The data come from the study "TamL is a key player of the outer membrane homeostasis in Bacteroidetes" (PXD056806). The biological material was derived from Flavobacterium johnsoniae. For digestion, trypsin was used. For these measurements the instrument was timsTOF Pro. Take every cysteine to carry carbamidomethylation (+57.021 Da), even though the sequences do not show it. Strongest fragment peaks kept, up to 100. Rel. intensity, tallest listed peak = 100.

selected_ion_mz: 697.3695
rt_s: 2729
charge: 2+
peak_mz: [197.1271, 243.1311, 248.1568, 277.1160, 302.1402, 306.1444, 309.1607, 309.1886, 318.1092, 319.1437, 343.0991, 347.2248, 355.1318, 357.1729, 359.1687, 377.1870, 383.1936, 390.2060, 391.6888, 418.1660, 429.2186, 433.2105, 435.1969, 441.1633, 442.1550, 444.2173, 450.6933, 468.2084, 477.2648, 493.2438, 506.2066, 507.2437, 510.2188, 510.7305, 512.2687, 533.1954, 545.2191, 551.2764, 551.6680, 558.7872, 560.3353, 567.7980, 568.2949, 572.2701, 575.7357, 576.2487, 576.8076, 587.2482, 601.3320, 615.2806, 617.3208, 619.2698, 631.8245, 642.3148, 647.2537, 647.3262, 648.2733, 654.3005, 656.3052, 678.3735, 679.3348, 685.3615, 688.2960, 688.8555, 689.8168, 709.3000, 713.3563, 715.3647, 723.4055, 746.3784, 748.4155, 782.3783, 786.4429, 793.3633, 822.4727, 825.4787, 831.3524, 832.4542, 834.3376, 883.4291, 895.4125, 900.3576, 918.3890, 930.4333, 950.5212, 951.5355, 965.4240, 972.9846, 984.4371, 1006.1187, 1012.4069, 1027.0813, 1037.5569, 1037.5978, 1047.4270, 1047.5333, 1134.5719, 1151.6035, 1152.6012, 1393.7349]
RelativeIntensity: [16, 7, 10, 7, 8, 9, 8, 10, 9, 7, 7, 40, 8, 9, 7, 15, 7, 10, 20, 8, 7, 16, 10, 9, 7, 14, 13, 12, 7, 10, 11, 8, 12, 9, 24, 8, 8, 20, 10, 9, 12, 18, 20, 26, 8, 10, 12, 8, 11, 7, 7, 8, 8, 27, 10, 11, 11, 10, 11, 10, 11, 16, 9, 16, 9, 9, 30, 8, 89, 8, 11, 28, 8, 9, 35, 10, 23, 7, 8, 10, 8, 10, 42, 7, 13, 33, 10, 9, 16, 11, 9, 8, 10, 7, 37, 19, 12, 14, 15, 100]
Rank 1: LENSQVYNVVTK (confidence 99%)
Mods: none
Calculated monoisotopic mass: 1392.7249 Da
Precursor mass error: -0.3 ppm
Explained intensity: 27%
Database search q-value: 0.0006
From protein: Iron complex outermembrane recepter protein (SAMN05444388_11291, A0A1M5TY00)
Protein positions: 138-149
Specificity: one end was not made by the enzyme
Peak assignments: y2 248.1568 | y3 347.2248 | y5 560.3353 | y6 723.4055 | y7 822.4727 | y8 950.5212 | y9 1037.5569 | y10 1151.6035 | b2 243.1311 | b3 357.1729 | b4 444.2173 | b5 572.2701 | y10-17 1134.5719 | y10-17^2 567.7980 | y11-18^2 631.8245 | b6-17 654.3005 | b8-18 930.4333 | precursor-17^2 688.8555 | y10-17^2+i 568.2949 | y10+i 1152.6012